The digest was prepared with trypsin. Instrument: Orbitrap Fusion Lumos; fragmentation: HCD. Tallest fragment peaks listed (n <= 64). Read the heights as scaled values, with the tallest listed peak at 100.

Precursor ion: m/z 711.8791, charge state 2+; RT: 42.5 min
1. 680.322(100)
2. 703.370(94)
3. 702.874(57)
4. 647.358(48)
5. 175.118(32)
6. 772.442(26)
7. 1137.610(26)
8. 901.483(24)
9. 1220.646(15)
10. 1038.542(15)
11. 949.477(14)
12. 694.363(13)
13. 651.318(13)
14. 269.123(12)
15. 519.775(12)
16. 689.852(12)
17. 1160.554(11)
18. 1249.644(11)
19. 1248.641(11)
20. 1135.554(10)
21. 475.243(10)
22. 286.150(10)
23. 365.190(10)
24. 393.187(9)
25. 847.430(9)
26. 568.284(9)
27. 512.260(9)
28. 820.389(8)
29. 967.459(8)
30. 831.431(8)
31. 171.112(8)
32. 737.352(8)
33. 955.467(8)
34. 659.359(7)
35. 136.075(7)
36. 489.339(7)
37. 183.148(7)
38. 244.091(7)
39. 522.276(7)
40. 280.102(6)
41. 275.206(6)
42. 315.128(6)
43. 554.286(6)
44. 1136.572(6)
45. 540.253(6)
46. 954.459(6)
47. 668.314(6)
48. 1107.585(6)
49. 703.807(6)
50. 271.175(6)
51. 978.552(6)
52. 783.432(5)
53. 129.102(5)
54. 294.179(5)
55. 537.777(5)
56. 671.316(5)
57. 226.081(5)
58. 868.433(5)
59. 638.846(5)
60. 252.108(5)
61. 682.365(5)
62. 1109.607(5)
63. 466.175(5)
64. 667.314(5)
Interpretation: ERVHELANWLR
Certainty: firm, 99%
Chemical formula: C63H99N21O17; Precursor mass error: -6.4 ppm; Precursor neutral mass: 1421.744 Da; Order not shown by the fragments: A7-N8
Explained peaks:
1. 680.322(100) ?
2. 703.370(94) precursor-NH3++
3. 702.874(57) precursor-H2O++
4. 647.358(48) y10++
5. 175.118(32) y1+
6. 772.442(26) y6+
7. 1137.610(26) y9+
8. 901.483(24) y7+
9. 1220.646(15) a10+
10. 1038.542(15) y8+
11. 949.477(14) b8+
12. 694.363(13) ?
13. 651.318(13) b5+
14. 269.123(12) b2-NH3+
15. 519.775(12) y8++
16. 689.852(12) ?
17. 1160.554(11) ?
18. 1249.644(11) b10+ M+1
19. 1248.641(11) b10+
20. 1135.554(10) b9+
21. 475.243(10) b8++
22. 286.150(10) b2+
23. 365.190(10) ?
24. 393.187(9) ?
25. 847.430(9) ?
26. 568.284(9) b9++
27. 512.260(9) ?
28. 820.389(8) ?
29. 967.459(8) ?
30. 831.431(8) ?
31. 171.112(8) ?
32. 737.352(8) ?
33. 955.467(8) ?
34. 659.359(7) y5+
35. 136.075(7) ?
36. 489.339(7) ?
37. 183.148(7) ?
38. 244.091(7) ?
39. 522.276(7) b4+
40. 280.102(6) ?
41. 275.206(6) ?
42. 315.128(6) ?
43. 554.286(6) ?
44. 1136.572(6) ?
45. 540.253(6) ?
46. 954.459(6) ?
47. 668.314(6) ?
48. 1107.585(6) ?
49. 703.807(6) ?
50. 271.175(6) y2-NH3+
51. 978.552(6) ?
52. 783.432(5) ?
53. 129.102(5) ?
54. 294.179(5) ?
55. 537.777(5) ?
56. 671.316(5) ?
57. 226.081(5) ?
58. 868.433(5) ?
59. 638.846(5) y10-NH3++
60. 252.108(5) ?
61. 682.365(5) ?
62. 1109.607(5) ?
63. 466.175(5) ?
64. 667.314(5) ?